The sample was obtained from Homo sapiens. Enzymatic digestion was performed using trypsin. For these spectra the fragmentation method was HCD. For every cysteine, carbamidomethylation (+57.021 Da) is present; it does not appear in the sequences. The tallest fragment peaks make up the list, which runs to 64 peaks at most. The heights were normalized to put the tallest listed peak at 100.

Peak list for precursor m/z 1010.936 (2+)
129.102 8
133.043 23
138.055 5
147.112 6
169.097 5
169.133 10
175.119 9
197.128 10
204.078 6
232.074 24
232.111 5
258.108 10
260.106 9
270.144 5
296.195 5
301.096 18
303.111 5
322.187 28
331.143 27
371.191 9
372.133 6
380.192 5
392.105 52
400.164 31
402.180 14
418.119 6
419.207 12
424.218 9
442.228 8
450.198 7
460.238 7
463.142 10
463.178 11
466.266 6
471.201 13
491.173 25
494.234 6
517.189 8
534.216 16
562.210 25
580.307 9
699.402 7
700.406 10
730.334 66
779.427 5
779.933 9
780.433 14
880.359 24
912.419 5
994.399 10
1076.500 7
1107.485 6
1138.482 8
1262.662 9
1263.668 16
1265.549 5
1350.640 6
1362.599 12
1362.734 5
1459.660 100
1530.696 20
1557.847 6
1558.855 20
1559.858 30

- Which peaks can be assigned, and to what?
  {"133.04": "a1", "169.10": "internal AP", "175.12": "y1", "204.08": "a2", "232.07": "b2", "232.11": "internal CV-CO", "260.11": "internal CV", "322.19": "y2", "331.14": "internal ACV", "372.13": "internal NPC", "392.11": "b3", "402.18": "internal ACVA", "419.21": "y3-H2O", "463.18": "a4", "466.27": "internal PPSAL", "491.17": "b4", "494.23": "y4", "534.22": "a5", "562.21": "b5", "580.31": "internal PPSALN", "730.33": "y13++", "880.36": "y7", "994.40": "y8", "1107.49": "y9", "1265.55": "y11", "1362.60": "y12", "1459.66": "y13", "1530.70": "y14"}

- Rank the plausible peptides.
  CACVAPPSALNPCEGDFR (prob. 0.99)

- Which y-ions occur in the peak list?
  y1, y2, y4, y7, y8, y9, y11, y12, y13 and y14.

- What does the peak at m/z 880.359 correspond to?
  m/z 880.359 is y7: the last 7 residues (PCEGDFR), charge 1+.